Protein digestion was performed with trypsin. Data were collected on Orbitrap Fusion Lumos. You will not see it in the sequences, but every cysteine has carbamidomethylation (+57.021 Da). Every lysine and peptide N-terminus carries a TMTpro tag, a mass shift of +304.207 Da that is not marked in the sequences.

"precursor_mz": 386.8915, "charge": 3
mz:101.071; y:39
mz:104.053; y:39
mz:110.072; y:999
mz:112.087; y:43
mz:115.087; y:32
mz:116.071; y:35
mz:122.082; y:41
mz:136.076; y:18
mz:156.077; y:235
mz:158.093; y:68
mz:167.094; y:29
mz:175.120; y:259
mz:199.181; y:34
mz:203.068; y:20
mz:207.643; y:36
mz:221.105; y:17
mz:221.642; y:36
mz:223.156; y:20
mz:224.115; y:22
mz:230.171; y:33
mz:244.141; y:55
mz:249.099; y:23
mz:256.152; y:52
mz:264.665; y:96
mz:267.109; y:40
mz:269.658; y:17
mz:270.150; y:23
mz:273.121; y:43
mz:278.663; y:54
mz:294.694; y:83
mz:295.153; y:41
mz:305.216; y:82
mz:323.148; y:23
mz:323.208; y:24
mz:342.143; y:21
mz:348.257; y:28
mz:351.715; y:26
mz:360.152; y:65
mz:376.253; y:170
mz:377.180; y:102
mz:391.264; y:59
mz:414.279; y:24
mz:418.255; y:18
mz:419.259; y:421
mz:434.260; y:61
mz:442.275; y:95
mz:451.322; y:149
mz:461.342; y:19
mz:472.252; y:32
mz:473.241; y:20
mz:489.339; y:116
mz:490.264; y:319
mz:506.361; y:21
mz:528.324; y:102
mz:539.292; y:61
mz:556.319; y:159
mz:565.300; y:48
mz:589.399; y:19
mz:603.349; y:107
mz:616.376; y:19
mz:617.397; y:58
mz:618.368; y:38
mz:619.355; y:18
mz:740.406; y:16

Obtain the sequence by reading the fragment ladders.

The precursor appears at m/z 386.8915 with charge 3+; its neutral mass is 1157.653 Da.

y ions in order from the C-terminus, measured from water plus a proton (19.018):
y1 175.120: +156.102 = R
y3 377.180: +202.060 = possibly A + M, or D + S (order not shown)
y4 490.264: +113.084 = L/I
y5 603.349: +113.085 = L/I
y6 740.406: +137.057 = H
Whole peptide (MH+) minus the last y ion: 418.25 = N with the terminal +304.21

The b series is read from the N-terminus and starts from a proton (1.007):
b1 419.259: +418.252 = N with the terminal +304.21
b2 556.319: +137.060 = H

Partial sequence: NHLL(202.060 Da)R. L stands for leucine or isoleucine, which have the same mass.

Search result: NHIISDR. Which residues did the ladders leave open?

202.060 = SD (calculated 202.059)
Its calculated mass is 1157.648 Da, and the precursor gives 1157.653.

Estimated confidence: 98%
Explained peaks: y1 = 175.120 | y3 = 377.180 | y4 = 490.264 | y5 = 603.349 | y6 = 740.406 | b1 = 419.259 | b2 = 556.319 | b2^2 = 278.663 | y1-NH3 = 158.093 | y2-NH3 = 273.121 | y3-NH3 = 360.152 | y4-H2O = 472.252 | y4-NH3 = 473.241 | b2-NH3 = 539.292 | b2-H2O^2 = 269.658 | b2-NH3^2 = 270.150 | a1 = 391.264 | a2 = 528.324 | int. SD = 203.068 | H immonium = 110.072 | R-NH3 immonium = 112.087 | tag ion = 305.216